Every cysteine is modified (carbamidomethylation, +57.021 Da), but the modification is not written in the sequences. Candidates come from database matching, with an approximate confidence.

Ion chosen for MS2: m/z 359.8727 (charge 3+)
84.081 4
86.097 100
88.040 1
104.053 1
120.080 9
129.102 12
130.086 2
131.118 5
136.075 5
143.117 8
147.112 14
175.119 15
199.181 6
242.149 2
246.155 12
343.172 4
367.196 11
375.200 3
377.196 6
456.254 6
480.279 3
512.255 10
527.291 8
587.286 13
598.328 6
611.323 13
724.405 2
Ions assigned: y1 +K at 147.112, y3 +GY at 367.196, y4 +L at 480.279, b3 +ARD at 343.172, b4 +L at 456.254, b5 +A at 527.291, b6 +A at 598.328, y1-18 at 129.102, y1-17 at 130.086, internal ALG at 242.149, Imm-K-17 at 84.081, Imm-L/I at 86.097, Imm-D at 88.040, Imm-Y at 136.075
What it could be:
1. ARDLAALGYK | 0.99
Modifications: none
Intensity explained: 63%
Bonds covered: 6 of 9
Protein: Dienelactone hydrolase family protein (PP_1184, Q88NM3)
Precursor neutral mass: 1076.596 Da
Residues whose order the peaks leave open: A1-D3, G8-Y9

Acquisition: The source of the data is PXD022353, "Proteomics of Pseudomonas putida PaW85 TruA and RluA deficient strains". Species: Pseudomonas putida KT2440. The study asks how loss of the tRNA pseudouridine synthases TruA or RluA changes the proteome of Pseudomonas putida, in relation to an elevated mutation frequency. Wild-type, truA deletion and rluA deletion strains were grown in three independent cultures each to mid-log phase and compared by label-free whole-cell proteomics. Conditions of this sample: strain: PaW85 (KT2440 isogenic); material: whole cells; genotype: wild type; medium: M9 glucose + casamino acids; time: mid-log phase. Protein digestion was performed with trypsin. The spectra were recorded on LTQ Orbitrap XL.